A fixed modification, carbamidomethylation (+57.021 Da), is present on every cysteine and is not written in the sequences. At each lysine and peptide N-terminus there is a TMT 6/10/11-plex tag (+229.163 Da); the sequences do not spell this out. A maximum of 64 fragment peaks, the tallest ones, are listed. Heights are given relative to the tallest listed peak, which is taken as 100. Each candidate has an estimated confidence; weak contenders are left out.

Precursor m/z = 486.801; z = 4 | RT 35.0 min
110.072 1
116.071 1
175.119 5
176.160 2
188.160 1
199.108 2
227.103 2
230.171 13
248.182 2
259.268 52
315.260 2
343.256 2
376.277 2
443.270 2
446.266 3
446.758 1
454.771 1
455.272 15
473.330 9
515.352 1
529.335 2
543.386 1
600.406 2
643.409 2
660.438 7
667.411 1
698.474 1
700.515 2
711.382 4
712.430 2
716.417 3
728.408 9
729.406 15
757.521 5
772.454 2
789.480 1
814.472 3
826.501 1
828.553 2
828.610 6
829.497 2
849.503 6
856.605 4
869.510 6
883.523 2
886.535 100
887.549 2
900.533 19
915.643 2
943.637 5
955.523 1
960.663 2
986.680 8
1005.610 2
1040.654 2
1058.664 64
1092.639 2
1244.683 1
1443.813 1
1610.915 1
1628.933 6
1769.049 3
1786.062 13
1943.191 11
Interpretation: LKGVSDPEQKR
Match confidence: 99%
Modifications: only the fixed ones | Calculated mass: 1943.1772 Da | Intensity explained: 51% | Bonds covered: 8 of 10 | Protein: GMP synthase [glutamine-hydrolyzing] (guaA, P29727) | Protein positions: 289-299 | Observed mass: 1943.175 Da
Peak identities: y1 (175.119) | int. PE-28 (199.108) | int. PE (227.103) | whole tag (230.171) | a1 (315.260) | b1 (343.256) | y2-17 (515.352) | y3-17 (643.409) | y3 (660.438) | b2 (700.515) | y4-17 (772.454) | y4 (789.480) | a4 (828.610) | b4 (856.605) | y5-17 (869.510) | y5 (886.535) | a5 (915.643) | b5 (943.637) | b6-18 (1040.654) | b6 (1058.664) | y9 (1244.683)

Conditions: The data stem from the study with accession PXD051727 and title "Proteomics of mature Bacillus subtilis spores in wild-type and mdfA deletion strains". The sample material stems from Bacillus subtilis PY79. Experimental condition: strain: PY79; material: mature spores; extract: high pH reversed-phase peptide fraction; fraction: 6. Peptides were generated by digestion with trypsin. Run on Orbitrap Fusion.